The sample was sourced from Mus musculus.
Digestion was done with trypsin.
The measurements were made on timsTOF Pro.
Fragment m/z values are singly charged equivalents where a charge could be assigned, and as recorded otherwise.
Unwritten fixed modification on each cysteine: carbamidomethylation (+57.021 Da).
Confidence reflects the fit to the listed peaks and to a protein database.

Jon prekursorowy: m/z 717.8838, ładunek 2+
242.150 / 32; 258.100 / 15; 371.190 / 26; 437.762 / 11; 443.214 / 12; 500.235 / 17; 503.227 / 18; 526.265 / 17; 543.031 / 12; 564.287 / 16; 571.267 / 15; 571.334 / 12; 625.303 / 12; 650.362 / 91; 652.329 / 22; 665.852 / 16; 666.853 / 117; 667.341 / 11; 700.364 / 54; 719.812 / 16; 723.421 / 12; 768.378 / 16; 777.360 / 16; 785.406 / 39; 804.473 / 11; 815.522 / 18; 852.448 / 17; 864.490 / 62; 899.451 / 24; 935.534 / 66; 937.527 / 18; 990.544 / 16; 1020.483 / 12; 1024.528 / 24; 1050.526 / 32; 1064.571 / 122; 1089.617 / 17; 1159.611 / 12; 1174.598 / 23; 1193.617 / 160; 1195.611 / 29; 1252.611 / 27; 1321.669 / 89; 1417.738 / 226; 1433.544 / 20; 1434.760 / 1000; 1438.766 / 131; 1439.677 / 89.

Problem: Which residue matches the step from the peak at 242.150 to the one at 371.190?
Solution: The separation is 129.040, consistent with glutamate (E) at residue mass 129.043.

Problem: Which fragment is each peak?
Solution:
ion	m/z
b2	242.150
b3	371.190
b4	500.235
b5	571.267
y5	650.362
y10-H2O(2+)	652.329
b6-NH3	768.378
b6	785.406
y6	864.490
b7	899.451
y7	935.534
y8	1064.571
b9	1159.611
y9	1193.617
y10	1321.669
precursor	1434.760

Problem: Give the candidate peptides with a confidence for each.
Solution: LQEEAK(+86.04)NFITR
Match confidence: 90%

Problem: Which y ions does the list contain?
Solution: y5, y6, y7, y8, y9 and y10.

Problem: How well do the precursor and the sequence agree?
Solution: The calculated m/z equals 717.8830; accordingly, the error equals +1.1 ppm.

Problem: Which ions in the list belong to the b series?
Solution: b2, b3, b4, b5, b6, b7 and b9.

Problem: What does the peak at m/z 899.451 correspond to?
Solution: At m/z 899.451: b7, corresponding to the first 7 residues (LQEEAKN), charge 1+.